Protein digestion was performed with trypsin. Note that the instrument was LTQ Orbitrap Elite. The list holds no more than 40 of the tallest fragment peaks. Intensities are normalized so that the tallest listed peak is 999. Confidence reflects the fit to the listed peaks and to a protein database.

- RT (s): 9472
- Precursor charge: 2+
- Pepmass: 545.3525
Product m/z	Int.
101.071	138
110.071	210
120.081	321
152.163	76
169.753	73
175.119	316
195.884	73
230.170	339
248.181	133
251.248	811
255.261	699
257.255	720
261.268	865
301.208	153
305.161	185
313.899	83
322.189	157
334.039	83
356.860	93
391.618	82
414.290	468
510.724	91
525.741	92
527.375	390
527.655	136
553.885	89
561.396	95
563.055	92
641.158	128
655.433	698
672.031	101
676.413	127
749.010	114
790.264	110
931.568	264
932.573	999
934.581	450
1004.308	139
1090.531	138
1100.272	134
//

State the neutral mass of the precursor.
Result 1088.690 Da; calc: (m/z − 1.00728) × 2.

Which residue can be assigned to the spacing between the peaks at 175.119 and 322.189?
The match is phenylalanine (F): gap 147.070, residue mass 147.068.

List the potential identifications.
[+229.1629]-ALLQIFR
Estimated confidence: 0.95

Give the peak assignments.
* 175.119 = y1
* 322.189 = y2
* 676.413 = y5
* 301.208 = b1
* 414.290 = b2
* 527.375 = b3
* 655.433 = b4
* 305.161 = y2-NH3
* 101.071 = imm. Q
* 120.081 = imm. F
* 230.170 = cleaved tag

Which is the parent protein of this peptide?
Ras GTPase-activating protein 1 (MGAL_10B047925, A0A8B6GMW1), residues 640 to 646.

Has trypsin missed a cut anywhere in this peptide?
None present.

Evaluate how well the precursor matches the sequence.
Referenced to the computed m/z of 545.3527, the error is -0.4 ppm.